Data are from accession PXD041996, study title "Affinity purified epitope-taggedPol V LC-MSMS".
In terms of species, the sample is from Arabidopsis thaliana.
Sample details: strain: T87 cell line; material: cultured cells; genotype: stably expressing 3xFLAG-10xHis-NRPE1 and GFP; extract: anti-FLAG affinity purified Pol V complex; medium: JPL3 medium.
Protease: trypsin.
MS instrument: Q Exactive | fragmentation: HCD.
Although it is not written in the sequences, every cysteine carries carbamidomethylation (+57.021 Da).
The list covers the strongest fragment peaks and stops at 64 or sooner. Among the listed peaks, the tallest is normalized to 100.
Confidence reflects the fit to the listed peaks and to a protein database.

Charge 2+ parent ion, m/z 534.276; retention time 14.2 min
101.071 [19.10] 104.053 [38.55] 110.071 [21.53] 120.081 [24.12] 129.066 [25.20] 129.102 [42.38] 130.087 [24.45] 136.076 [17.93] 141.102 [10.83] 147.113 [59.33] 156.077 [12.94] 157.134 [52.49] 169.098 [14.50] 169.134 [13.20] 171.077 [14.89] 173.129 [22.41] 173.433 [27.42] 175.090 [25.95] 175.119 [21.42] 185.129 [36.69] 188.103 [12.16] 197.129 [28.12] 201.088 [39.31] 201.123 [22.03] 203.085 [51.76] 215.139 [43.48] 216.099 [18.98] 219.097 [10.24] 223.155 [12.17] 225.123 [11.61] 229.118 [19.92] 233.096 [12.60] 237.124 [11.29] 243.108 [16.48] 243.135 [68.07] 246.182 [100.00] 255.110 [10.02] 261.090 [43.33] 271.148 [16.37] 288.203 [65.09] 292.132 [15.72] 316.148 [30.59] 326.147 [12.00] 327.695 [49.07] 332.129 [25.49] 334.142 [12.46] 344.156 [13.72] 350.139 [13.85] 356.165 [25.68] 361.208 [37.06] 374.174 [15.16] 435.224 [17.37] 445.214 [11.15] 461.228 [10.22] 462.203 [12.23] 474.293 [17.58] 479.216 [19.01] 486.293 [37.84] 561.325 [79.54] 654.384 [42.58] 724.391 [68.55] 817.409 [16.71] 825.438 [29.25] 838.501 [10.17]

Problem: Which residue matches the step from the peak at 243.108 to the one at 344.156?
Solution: Delta = 101.048; match: threonine (T) (residue mass 101.048).

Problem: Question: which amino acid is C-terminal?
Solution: Lysine (K).

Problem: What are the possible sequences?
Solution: AGNTYSIDVK
Conf.: confident, 99%

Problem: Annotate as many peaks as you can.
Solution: 101.071 a2+; 129.066 b2+; 129.102 y1-H2O+; 130.087 y1-NH3+; 136.076 immonium Y; 147.113 y1+; 243.108 b3+; 246.182 y2+; 326.147 b4-H2O+; 344.156 b4+; 361.208 y3+; 474.293 y4+; 479.216 int YSID; 561.325 y5+; 724.391 y6+; 825.438 y7+

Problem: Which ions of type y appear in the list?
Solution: y1, y2, y3, y4, y5, y6 and y7.

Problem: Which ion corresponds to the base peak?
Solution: The ion observed at m/z 246.182 is y2+. It represents the last 2 residues (VK), charge 1+.